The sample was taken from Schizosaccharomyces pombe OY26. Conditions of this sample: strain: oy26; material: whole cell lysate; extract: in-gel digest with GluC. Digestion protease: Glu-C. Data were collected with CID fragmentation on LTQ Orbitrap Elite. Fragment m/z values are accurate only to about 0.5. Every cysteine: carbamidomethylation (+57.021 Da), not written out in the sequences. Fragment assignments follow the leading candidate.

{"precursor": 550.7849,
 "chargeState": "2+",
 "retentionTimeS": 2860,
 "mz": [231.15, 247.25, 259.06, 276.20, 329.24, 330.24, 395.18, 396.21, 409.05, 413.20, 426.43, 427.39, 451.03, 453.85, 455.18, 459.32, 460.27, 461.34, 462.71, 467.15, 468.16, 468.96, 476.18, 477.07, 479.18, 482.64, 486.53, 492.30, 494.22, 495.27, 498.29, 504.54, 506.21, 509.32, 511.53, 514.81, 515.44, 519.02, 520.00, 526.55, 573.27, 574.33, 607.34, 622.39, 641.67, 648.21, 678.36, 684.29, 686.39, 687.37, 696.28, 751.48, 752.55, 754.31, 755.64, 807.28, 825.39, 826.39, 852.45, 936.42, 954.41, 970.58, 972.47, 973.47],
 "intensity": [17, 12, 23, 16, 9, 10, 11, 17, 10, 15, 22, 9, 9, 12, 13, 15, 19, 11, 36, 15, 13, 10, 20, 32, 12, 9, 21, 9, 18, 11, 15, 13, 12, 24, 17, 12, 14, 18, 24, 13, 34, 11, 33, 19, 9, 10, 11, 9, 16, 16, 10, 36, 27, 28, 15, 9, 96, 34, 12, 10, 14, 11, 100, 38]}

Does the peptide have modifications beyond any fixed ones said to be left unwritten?
No, none.

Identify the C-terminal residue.
Glutamate (E)

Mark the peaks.
479.18 y(4); 607.34 y(5); 754.31 y(6); 825.39 y(7); 972.47 y(8); 276.20 b(2); 494.22 b(4); 622.39 b(5); 954.41 y(8)-H2O; 329.24 b(3)-H2O; 330.24 b(3)-NH3; 259.06 y(2)-H2O or b(2)-NH3; 413.20 y(7)(2+) or b(7)(2+); 826.39 y(7)+i; 973.47 y(8)+i

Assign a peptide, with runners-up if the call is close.
* KFAFKTTEE	99%

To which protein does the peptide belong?
Cytochrome b-c1 complex subunit 2, mitochondrial (qcr2, P78761), residues 67 to 75.